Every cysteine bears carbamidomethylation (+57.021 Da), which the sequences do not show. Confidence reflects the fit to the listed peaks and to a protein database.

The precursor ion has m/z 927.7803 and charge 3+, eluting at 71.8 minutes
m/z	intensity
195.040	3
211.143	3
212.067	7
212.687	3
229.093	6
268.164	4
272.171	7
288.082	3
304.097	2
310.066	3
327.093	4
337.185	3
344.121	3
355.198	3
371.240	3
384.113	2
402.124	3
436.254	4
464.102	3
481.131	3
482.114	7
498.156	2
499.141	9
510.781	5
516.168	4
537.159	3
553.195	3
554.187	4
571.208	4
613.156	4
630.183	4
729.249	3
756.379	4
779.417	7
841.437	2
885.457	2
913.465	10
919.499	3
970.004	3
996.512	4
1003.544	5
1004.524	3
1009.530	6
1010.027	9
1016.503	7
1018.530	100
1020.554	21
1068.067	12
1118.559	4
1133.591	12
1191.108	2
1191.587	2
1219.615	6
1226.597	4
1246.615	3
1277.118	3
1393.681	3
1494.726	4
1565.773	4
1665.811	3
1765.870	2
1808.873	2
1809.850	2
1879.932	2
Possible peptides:
#1 NNDGDMVPIGSVATFQDTTGAYRVPR: 99%
Elemental formula: C118H185N35O41S | Protein match: Efflux pump membrane transporter (SAMN04488557_1866, A0A1I7NER9) | Residues: 803-828 | Neutral mass: 2780.319 Da | Order not shown by the fragments: G10-S11, V12-A13, T14-D17, T19-R23, P25-R26
Fragment matches:
m/z 211.143: internal PI
m/z 212.067: b2-17
m/z 229.093: b2
m/z 268.164: internal PIG
m/z 272.171: y2
m/z 288.082: internal DGD
m/z 304.097: internal GDM
m/z 327.093: b3-17
m/z 344.121: b3
m/z 355.198: internal PIGS
m/z 371.240: y3
m/z 384.113: b4-17
m/z 402.124: internal NDGD
m/z 498.156: b5-18
m/z 499.141: b5-17
m/z 510.781: y9^2+
m/z 516.168: b5
m/z 630.183: b6-17
m/z 729.249: b7-17
m/z 756.379: y13^2+
m/z 841.437: y15^2+
m/z 913.465: y17^2+
m/z 919.499: y8
m/z 970.004: y18^2+
m/z 1003.544: y9-17
m/z 1009.530: y19-18^2+
m/z 1010.027: y19-17^2+
m/z 1018.530: y19^2+
m/z 1020.554: y9
m/z 1068.067: y20^2+
m/z 1118.559: y10-17
m/z 1133.591: y21^2+
m/z 1191.108: y22^2+
m/z 1219.615: y23^2+
m/z 1246.615: y11-17
m/z 1277.118: y24^2+
m/z 1393.681: y12-17
m/z 1494.726: y13-17
m/z 1565.773: y14-17
m/z 1808.873: y17-17

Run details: The sample under study is from Hyphomicrobium sp. MC8b. Differential label-free shotgun proteomics of the unsequenced dichloromethane-degrading bacterium Hyphomicrobium sp. MC8b grown with dichloromethane or methanol as sole carbon source (five biological replicates each in the study), searched against a pan-proteome database of 13 Hyphomicrobium genomes. The aim was to identify proteins needed for dichloromethane degradation, notably the DcmA dehalogenase. Experimental condition: strain: MC8b; material: cells; medium: mineral minimal medium; time: exponential phase; genome: PRJEB40967. Protease: trypsin. Measurements were performed with Q Exactive HF as the instrument.